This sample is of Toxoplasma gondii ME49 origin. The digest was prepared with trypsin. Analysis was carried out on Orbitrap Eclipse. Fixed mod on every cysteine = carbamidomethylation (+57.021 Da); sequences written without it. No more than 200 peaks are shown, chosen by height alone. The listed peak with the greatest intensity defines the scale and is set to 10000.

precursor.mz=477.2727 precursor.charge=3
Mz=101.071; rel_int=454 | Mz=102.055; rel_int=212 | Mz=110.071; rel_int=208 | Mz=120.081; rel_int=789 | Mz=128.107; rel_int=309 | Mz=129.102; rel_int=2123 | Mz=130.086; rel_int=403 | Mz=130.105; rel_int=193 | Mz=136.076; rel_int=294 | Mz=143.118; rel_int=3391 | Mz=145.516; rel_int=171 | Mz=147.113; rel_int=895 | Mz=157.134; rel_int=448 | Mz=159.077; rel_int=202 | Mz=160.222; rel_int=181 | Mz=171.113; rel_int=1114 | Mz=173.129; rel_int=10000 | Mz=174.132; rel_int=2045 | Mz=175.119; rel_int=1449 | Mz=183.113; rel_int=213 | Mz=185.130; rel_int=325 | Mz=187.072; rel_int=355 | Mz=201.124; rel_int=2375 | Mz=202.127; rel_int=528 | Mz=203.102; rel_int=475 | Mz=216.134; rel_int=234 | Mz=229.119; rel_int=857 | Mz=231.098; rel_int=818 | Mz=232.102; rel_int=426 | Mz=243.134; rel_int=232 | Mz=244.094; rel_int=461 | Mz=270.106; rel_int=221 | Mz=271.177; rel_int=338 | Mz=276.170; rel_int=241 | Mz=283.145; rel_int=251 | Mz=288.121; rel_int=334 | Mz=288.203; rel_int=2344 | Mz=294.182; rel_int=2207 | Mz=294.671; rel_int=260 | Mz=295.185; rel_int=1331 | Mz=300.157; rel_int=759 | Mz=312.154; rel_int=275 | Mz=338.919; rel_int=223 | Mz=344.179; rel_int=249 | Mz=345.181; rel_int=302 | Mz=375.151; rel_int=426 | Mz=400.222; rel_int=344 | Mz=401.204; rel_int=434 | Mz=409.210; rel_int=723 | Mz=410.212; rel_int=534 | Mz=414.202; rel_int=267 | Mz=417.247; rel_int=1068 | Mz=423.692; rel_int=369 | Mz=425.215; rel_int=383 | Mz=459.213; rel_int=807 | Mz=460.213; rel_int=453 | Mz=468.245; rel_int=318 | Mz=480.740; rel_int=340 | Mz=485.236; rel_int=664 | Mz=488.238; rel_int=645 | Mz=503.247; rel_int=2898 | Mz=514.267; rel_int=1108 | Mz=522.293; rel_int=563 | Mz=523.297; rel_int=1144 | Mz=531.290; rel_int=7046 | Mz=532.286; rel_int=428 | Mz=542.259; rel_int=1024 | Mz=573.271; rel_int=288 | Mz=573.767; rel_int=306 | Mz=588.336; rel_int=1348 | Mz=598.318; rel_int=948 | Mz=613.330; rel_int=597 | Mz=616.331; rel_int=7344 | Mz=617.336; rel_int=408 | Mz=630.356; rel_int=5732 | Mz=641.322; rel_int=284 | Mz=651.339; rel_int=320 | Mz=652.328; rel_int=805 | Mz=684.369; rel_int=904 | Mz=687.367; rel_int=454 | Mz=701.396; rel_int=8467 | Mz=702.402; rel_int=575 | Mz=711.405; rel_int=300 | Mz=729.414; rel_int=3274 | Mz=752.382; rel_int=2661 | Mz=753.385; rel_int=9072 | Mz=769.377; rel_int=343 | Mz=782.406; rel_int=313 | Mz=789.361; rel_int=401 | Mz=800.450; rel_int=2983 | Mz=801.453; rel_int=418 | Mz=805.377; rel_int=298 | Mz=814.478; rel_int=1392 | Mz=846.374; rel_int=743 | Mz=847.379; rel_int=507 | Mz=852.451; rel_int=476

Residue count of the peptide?
The peptide is 13 residues long.

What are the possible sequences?
KSTGEILAVNEIR [0.99]

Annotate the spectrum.
102.055 (E immonium); 143.118 (internal-AV-CO); 157.134 (internal-LA-CO); 159.077 (internal-TG); 171.113 (internal-AV); 175.119 (y1); 185.130 (internal-LA); 187.072 (internal-GE); 216.134 (b2); 243.134 (internal-EI); 244.094 (internal-NE); 271.177 (y2-NH3); 288.121 (internal-TGE); 288.203 (y2); 300.157 (b3-NH3); 375.151 (internal-STGE); 400.222 (y3-NH3); 401.204 (internal-TGEI); 414.202 (internal-AVNE); 417.247 (y3); 485.236 (b5-H2O); 503.247 (b5); 514.267 (y4-NH3); 531.290 (y4); 588.336 (a6); 598.318 (b6-H2O); 613.330 (y5-NH3); 616.331 (b6); 617.336 (b6 isotope); 630.356 (y5); 684.369 (y6-NH3); 701.396 (y6); 702.402 (y6 isotope); 711.405 (b7-H2O); 729.414 (b7); 800.450 (b8); 801.453 (b8 isotope); 814.478 (y7)
Probable second peptide in the scan: TVTELDFK/2 at m/z 476.75, with 147.113 (y1); 201.124 (b2); 294.182 (y2); 409.210 (y3); 522.293 (y4); 651.339 (y5); 752.382 (y6)